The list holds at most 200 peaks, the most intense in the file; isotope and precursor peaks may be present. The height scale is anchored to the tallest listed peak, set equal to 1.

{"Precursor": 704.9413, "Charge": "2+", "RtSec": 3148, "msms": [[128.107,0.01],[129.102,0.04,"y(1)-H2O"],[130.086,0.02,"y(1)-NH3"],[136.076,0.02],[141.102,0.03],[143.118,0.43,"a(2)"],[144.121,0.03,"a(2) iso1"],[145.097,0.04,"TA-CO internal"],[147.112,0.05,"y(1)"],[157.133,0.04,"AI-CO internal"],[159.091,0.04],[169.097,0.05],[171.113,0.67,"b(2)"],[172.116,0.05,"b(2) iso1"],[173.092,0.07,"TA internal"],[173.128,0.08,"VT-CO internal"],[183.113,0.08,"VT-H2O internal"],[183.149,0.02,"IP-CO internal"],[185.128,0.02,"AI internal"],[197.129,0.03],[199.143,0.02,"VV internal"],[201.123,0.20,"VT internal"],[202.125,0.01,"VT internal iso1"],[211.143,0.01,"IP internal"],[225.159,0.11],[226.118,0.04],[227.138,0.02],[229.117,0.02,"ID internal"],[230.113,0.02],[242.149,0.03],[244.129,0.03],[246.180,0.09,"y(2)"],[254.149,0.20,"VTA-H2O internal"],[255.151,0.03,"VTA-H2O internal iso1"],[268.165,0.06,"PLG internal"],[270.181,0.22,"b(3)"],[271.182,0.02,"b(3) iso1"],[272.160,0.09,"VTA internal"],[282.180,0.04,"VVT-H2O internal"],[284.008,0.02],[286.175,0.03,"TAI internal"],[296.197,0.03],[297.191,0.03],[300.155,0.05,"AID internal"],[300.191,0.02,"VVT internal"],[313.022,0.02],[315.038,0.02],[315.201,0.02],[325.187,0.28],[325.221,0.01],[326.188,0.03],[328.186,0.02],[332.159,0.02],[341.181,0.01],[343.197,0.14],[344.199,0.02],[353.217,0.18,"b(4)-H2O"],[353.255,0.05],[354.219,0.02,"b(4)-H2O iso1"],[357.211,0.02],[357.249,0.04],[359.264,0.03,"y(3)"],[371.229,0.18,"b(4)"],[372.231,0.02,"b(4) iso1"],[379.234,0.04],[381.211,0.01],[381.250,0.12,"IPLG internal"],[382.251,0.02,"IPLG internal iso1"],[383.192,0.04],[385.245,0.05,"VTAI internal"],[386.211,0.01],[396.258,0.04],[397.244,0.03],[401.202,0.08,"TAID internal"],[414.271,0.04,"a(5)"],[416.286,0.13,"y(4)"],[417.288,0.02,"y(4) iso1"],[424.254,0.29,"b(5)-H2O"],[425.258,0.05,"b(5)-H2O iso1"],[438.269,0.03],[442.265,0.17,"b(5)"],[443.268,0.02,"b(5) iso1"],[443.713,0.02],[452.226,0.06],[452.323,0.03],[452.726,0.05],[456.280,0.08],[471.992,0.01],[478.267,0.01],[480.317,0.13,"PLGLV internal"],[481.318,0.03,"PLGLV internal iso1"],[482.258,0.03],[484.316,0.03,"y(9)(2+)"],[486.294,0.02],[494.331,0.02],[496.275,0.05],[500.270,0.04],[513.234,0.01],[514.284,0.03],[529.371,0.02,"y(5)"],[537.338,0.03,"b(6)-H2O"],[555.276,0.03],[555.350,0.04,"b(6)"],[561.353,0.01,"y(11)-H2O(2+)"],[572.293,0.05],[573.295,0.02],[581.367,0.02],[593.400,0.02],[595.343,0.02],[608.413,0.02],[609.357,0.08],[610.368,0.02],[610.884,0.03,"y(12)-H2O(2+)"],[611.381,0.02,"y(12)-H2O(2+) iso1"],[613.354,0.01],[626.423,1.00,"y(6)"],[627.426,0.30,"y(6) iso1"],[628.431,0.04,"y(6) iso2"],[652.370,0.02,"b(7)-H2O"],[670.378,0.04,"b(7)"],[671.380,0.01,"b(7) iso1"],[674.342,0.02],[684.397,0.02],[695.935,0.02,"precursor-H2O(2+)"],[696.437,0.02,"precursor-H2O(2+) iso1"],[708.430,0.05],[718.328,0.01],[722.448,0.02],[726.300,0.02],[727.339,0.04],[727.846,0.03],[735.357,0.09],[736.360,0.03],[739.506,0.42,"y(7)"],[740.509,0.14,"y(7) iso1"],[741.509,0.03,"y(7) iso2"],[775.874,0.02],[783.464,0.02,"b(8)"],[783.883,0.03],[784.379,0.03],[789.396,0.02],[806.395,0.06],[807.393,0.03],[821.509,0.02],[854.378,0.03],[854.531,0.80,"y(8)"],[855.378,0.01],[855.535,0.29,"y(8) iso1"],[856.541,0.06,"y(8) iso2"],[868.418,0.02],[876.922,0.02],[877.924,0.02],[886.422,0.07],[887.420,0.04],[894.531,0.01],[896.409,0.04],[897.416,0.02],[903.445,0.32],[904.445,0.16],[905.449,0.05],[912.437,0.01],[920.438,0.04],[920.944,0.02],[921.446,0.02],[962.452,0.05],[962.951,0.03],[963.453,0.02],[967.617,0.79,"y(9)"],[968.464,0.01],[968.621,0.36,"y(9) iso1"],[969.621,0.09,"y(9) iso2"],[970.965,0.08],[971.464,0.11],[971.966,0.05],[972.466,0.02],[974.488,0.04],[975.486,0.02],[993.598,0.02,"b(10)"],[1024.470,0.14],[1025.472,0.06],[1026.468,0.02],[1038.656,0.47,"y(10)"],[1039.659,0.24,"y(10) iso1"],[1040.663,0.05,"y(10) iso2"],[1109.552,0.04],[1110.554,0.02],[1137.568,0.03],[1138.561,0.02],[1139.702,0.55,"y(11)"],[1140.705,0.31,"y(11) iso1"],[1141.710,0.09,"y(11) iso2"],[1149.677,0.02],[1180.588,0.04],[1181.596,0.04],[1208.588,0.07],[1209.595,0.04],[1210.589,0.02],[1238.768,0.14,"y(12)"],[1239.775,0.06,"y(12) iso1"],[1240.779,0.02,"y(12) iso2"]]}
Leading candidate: AVVTAIDIPLGLVK
Posterior probability: 99%
Modifications: none | Precursor mass error: -1.5 ppm | Bond coverage: 12 of 13 | Source protein: Zinc finger FYVE domain-containing protein 1 (ZFYVE1, Q9HBF4) | Organism: Homo sapiens | Order not fixed by the main ion series: A1-V2

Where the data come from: Sampled organism(s): Homo sapiens. Tandem mass spectra were obtained by HCD.